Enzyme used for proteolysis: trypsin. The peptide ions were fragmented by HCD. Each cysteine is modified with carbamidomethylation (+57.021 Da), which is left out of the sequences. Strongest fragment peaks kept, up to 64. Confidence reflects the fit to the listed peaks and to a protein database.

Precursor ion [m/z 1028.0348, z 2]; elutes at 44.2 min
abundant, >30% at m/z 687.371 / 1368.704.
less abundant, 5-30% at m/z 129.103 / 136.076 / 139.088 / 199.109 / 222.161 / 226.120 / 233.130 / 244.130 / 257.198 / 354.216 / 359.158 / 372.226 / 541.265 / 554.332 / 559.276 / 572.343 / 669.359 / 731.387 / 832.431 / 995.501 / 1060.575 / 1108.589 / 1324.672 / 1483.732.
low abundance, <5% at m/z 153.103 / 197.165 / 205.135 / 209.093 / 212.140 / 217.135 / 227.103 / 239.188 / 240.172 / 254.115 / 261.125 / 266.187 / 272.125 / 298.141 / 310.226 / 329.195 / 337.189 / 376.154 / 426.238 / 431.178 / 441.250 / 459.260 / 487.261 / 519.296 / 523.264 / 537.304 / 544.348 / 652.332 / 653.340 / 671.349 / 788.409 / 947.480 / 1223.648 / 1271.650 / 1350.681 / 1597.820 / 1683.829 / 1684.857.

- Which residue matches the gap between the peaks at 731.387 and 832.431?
  Spacing 101.044 -> threonine (T), residue mass 101.048.

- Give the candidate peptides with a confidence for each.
  KKDSIDPYIYTPFGTGPR
Match confidence: 0.99
Alternative assignments: n/a

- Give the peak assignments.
  y3	329.195
y5	487.261
y7	731.387
y8	832.431
y9	995.501
y10	1108.589
y11	1271.650
y12	1368.704
y13	1483.732
b2	257.198
b3	372.226
b4	459.260
b5	572.343
b6	687.371
b8	947.480
b9	1060.575
b10	1223.648
y12-H2O	1350.681
b2-H2O	239.188
b2-NH3	240.172
b3-H2O	354.216
b4-H2O	441.250
b5-H2O	554.332
b6-H2O	669.359
a5	544.348
TP internal	199.109
PY-CO internal	233.130
KD internal	244.130
PY internal	261.125
DPY internal	376.154
DSID internal	431.178
YIYT internal	541.265
Imm-Y	136.076

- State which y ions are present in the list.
  y3, y5, y7, y8, y9, y10, y11, y12 and y13.

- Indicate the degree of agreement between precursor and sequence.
  Taking 1028.0309 as the calculated m/z, the error equals +3.8 ppm.